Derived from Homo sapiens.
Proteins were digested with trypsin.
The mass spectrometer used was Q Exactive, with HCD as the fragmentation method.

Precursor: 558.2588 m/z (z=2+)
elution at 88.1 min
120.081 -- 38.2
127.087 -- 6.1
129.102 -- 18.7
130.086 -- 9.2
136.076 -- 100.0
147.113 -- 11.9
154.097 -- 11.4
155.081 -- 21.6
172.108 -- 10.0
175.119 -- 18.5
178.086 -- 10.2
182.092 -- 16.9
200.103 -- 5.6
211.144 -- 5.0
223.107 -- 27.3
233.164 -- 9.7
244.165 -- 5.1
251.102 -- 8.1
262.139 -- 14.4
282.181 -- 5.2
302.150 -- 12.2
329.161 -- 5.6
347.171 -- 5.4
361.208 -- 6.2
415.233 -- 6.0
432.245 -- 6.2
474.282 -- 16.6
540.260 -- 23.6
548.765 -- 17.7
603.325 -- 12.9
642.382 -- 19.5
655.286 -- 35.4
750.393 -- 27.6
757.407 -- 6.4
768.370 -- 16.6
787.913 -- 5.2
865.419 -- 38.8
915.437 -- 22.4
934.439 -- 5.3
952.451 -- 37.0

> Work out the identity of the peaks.
120.081 imm(F) | 136.076 imm(Y) | 175.119 y1 | 223.107 a2 | 251.102 b2 | 474.282 y3 | 603.325 y4 | 750.393 y5 | 865.419 y6 | 934.439 y7-H2O | 952.451 y7

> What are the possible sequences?
YSDFEWLR (very strong)

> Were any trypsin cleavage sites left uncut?
The peptide contains none.

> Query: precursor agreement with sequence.
With a calculated m/z of 558.2615, the error comes to -4.8 ppm.

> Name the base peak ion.
That's imm(Y) at m/z 136.076, in other words the immonium ion of tyrosine.